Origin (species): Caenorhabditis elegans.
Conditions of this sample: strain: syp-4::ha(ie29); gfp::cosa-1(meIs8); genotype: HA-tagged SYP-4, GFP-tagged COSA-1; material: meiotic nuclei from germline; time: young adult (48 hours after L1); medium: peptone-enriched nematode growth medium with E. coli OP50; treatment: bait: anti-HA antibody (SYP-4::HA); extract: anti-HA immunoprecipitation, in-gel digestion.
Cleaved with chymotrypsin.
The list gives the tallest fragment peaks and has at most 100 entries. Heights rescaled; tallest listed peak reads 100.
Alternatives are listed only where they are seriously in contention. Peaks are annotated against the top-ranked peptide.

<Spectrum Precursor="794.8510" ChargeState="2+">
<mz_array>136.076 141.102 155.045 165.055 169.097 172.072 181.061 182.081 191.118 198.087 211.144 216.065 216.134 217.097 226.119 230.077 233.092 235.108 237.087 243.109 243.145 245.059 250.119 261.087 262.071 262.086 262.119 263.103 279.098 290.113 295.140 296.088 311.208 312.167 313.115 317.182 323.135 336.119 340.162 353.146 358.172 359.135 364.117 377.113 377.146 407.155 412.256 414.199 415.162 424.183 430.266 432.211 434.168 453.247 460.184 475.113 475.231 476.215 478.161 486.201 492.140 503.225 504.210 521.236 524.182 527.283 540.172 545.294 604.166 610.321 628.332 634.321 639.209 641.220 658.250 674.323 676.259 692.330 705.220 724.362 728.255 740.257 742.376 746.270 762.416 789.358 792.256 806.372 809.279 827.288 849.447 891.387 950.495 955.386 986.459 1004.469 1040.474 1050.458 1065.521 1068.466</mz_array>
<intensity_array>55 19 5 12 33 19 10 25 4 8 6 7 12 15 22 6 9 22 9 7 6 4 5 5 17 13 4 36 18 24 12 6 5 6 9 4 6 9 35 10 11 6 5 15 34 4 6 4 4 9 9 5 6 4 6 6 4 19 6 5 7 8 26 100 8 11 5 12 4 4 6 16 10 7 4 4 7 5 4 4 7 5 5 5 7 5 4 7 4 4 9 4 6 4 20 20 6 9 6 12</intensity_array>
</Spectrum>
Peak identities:
y1 182.081
y3 353.146
y4 424.183
y5 521.236
y6 634.321
y7 762.416
y8 849.447
y9 950.495
y10 1065.521
b2 263.103
b3 377.146
b4 524.182
b5 639.209
b6 740.257
b7 827.288
b8 955.386
b9 1068.466
y2-NH3 279.098
y3-NH3 336.119
y4-NH3 407.155
y5-NH3 504.210
b3-H2O 359.135
b4-CH4SO 460.184
b6-CH4SO 676.259
b7-H2O 809.279
b8-CH4SO 891.387
b9-CH4SO 1004.469
b9-H2O 1050.458
a2 235.108
a9 1040.474
int PA-CO 141.102
int PA 169.097
int GN 172.072
int LP 211.144
int SK 216.134
int PAG 226.119
int DN 230.077
int AGN 243.109
int NM[+15.9949] 262.086
int TSK 317.182
int PAGN 340.162
int M[+15.9949]DT 364.117
int DNM[+15.9949] 377.113
int TSKL 430.266
int DTSK 432.211
int NM[+15.9949]DT 478.161
int DNM[+15.9949]D 492.140
imm(Y) 136.076
Call: FDNM[+15.9949]DTSKLPAGNY
Reliability: high, 99%
Molecular formula: C68H101N17O25S
Monoisotopic mass: 1587.6875 Da
Intensity explained: 65%
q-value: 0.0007
Taxon: Caenorhabditis elegans
Precursor neutral mass: 1587.687 Da